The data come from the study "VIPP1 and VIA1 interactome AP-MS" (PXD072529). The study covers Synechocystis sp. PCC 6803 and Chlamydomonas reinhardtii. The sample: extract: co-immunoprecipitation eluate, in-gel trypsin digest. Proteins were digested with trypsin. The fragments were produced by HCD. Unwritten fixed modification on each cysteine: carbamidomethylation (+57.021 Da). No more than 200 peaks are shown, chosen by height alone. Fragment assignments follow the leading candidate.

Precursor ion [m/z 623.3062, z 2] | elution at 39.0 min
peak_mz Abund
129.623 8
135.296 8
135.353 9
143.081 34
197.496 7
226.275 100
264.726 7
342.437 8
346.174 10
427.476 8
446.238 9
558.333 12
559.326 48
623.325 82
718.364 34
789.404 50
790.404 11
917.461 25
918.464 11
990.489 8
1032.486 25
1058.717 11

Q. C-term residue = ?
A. Arginine (R).

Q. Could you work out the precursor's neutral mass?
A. The value is 1244.598 Da, the product of (m/z − 1.00728) and 2.

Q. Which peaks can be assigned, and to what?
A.
* 789.404 = y7
* 143.081 = b2
* 718.364 = y6
* 1032.486 = y9
* 917.461 = y8
* 558.333 = y5
* 918.464 = y8 M+1
* 790.404 = y7 M+1

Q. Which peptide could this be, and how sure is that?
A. AAADQACQALAR
Confidence: 0.99